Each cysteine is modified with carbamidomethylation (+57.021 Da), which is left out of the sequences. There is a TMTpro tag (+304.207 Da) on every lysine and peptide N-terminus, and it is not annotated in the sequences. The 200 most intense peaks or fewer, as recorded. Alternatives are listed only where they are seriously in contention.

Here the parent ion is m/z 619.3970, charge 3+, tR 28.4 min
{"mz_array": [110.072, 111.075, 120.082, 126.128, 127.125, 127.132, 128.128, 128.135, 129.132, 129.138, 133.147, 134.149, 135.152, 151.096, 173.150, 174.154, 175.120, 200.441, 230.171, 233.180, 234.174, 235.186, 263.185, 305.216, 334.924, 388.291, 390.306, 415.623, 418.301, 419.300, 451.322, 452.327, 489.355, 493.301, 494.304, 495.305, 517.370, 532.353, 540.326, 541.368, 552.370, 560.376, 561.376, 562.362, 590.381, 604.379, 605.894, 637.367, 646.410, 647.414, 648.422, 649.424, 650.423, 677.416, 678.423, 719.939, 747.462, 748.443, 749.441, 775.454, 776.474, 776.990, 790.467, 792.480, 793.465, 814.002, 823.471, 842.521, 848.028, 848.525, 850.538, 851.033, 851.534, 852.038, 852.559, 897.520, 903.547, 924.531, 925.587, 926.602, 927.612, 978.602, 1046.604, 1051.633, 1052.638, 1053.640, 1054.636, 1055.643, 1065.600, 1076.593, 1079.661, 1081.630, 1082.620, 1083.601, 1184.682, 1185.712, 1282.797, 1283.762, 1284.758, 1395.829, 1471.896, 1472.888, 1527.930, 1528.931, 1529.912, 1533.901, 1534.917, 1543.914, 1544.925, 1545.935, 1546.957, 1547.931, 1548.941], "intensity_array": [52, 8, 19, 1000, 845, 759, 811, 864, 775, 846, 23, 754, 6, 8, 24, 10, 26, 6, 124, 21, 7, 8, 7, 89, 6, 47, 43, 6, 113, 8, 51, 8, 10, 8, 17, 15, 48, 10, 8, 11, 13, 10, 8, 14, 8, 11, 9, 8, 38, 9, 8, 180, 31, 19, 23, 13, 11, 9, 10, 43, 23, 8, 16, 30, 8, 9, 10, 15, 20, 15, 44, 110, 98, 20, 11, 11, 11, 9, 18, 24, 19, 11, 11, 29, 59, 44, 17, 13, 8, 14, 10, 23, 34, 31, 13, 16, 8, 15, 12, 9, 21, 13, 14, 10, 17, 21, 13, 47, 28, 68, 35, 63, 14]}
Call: LVEEKPTK (prob. 99%)
PTMs: only the fixed ones
Theoretical neutral mass: 1855.1600 Da
Explained intensity: 80%
Cleavages seen: 7 of 7
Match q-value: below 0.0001
Organism: Mus musculus
Order not shown by the fragments: none
Fragment assignments:
451.32 → y1
552.37 → y2
649.42 → y3
541.37 → y4++
605.89 → y5++
719.94 → y7++
418.30 → b1
517.37 → b2
646.41 → b3
775.45 → b4
604.38 → b5++
390.31 → a1
747.46 → a4
790.47 → internal VEEK
305.22 → whole tag
126.13 → reporter ion
127.13 → reporter ion
127.13 → reporter ion
128.13 → reporter ion
128.14 → reporter ion
129.13 → reporter ion
129.14 → reporter ion
133.15 → reporter ion
134.15 → reporter ion
135.15 → reporter ion
452.33 → y1 isotope
647.41 → b3 isotope
648.42 → b3 2nd isotope
650.42 → y3 isotope

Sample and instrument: Derived from Mus musculus. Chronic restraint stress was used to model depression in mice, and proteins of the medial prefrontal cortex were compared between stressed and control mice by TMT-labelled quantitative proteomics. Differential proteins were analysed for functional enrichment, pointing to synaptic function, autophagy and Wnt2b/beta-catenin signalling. Recorded for this sample: material: medial prefrontal cortex. Peptides were generated by digestion with trypsin. Which instrument? Orbitrap Fusion Lumos.